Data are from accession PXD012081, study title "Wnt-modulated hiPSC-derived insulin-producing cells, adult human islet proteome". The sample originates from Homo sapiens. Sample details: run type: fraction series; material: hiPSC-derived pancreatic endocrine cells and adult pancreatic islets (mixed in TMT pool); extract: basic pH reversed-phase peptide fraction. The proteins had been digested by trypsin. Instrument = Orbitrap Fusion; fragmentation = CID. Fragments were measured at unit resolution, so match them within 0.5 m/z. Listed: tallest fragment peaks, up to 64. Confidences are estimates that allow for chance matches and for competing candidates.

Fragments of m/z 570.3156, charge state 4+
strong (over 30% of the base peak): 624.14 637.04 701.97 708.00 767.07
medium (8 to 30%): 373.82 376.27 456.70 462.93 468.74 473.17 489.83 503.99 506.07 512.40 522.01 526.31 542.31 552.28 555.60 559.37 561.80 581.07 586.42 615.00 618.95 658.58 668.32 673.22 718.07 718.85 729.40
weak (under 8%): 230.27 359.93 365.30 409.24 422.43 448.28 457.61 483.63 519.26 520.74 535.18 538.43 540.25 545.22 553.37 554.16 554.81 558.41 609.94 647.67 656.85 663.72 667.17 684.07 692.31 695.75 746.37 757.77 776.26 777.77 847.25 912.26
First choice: [TMT6plex]-RVFNPYTEFK[TMT6plex]EFSR - confident, 99%
PTMs: a TMT 6/10/11-plex tag on the N-terminus and a TMT 6/10/11-plex tag on K10 | Elemental formula: C101[13C]8H162N24[15N]2O27 | Monoisotopic mass: 2277.2312 Da | Share of listed intensity explained: 36% | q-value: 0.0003 | Residues whose order the peaks leave open: R1-N4, P5-Y6, F9-K10
Peaks accounted for:
y3: 409.24
y4: 538.43
y6++: 522.01
y7++: 586.42
y8++: 637.04
y10++: 767.07
b4: 746.37
b4++: 373.82
b6++: 503.99
b8++: 618.95
b11+++: 624.14
b12+++: 673.22
b13+++: 701.97
b4-NH3: 729.40